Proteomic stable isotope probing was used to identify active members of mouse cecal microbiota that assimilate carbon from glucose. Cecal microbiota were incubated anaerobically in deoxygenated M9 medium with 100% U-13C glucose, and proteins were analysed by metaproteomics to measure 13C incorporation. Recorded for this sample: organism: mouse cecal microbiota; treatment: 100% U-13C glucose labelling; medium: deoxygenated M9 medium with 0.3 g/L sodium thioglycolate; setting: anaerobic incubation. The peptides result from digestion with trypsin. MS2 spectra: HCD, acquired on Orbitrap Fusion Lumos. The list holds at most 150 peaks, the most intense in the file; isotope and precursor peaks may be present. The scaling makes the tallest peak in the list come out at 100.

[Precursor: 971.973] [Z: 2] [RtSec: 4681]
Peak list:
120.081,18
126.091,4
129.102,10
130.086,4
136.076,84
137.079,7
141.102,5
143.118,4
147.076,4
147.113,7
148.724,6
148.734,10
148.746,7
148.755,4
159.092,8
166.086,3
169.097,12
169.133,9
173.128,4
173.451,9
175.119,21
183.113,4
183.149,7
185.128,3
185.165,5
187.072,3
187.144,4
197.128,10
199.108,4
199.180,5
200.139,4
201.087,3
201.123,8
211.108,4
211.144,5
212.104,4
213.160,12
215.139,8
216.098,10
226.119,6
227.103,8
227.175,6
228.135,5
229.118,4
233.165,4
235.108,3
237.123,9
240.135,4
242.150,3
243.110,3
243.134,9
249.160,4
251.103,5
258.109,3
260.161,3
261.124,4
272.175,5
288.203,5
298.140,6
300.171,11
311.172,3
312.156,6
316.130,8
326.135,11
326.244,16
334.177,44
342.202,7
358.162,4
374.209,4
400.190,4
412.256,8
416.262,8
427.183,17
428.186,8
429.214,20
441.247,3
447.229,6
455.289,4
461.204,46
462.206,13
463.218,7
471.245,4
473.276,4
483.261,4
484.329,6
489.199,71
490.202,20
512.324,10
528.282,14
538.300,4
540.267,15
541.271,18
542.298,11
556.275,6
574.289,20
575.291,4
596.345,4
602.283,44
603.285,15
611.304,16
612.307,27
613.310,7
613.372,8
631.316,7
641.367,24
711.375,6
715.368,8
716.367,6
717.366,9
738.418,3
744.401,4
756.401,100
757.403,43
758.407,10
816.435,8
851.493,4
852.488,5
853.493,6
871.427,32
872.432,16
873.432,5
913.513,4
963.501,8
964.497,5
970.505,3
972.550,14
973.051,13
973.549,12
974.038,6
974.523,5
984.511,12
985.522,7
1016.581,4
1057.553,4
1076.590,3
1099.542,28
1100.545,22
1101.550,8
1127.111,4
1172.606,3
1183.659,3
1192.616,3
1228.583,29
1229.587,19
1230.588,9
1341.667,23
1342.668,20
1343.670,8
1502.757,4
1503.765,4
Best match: [-17.0265]-QVDYILEDIDPNEQIR
Match probability: 99%
Mods: cyclisation to pyroglutamate on the N-terminus
Chemical formula: C85H131N21O31
Theoretical neutral mass: 1941.9320 Da
Share of listed intensity explained: 55%
Bond coverage: 12 of 15
Neutral mass: 1941.931 Da
Residues the ladder does not order: Q1-V2, P11-E13
Ion assignments: y6 756.401, imm(Y) 136.076, b4 489.199, a4 461.204, b5 602.283, y6 isotope 757.403, y7 871.427, y10 1228.583, y9 1099.542, y11 1341.667, y9 isotope 1100.545, y1 175.119, y11 isotope 1342.668, b4 isotope 490.202, a5 574.289, y10 isotope 1229.587, y9-H2O^2+ 541.271, y7 isotope 872.432, b5 isotope 603.285, y4-NH3 528.282, a4 isotope 462.206, y8 984.511, b3 326.135, y6 2nd isotope 758.407, int(LE) 243.134, y10 2nd isotope 1230.588, b6 715.368, y3 416.262, int(LE-CO) 215.139, int(DI-CO) 201.123, y9 2nd isotope 1101.550, y11 2nd isotope 1343.670, y8 isotope 985.522, imm(Y) isotope 137.079, a3 298.140, int(IL) 227.175, b6 isotope 716.367, int(IL-CO) 199.180, y7 2nd isotope 873.432, y2 288.203, a5 isotope 575.291, int(ILED) 471.245, b2 211.108, a2 183.113, int(LED) 358.162, int(PN) 212.104, int(DI) 229.118, int(EQ) 258.109, int(QI) 242.150